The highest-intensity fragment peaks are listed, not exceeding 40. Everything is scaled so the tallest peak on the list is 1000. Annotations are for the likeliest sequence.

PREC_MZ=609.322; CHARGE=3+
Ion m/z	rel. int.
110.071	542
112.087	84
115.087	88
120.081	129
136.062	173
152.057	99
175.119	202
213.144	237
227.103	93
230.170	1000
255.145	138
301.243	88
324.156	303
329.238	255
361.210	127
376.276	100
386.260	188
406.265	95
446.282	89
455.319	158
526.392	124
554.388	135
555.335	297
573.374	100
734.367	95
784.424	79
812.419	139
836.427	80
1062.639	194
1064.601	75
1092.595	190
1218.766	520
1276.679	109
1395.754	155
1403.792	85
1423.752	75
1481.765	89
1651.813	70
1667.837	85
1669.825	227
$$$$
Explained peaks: 112.087 (Imm-R-NH3) | 120.081 (Imm-F) | 175.119 (y1) | 230.170 (whole tag) | 255.145 (y2-NH3) | 734.367 (y6) | 1064.601 (a6) | 1092.595 (b6) | 1276.679 (b8) | 1395.754 (a9) | 1423.752 (b9) | 1481.765 (y11)
Interpretation: (+229.16)-DSESSK(+229.16)PSFMPR
Reliability: 90%
Calculated mass: 1824.9446 Da; Backbone bonds with an ion: 5 of 11; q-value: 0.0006; From protein: E3 ubiquitin-protein ligase HECTD3 (HECTD3, Q5T447); Position in protein: 462-473; Taxon: Homo sapiens; Neutral mass: 1824.944 Da

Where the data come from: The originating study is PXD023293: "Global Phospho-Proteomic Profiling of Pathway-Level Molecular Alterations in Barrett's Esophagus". The origin of the sample is Homo sapiens. Sample conditions: material: esophageal biopsy; multiplexed: Barrett's esophagus, paired adjacent normal and non-Barrett's control biopsies. The proteins underwent trypsin digestion. MS instrument: Q Exactive HF-X. These are deconvoluted peaks, so an ion of higher charge, the precursor included, can appear at its 1+ m/z.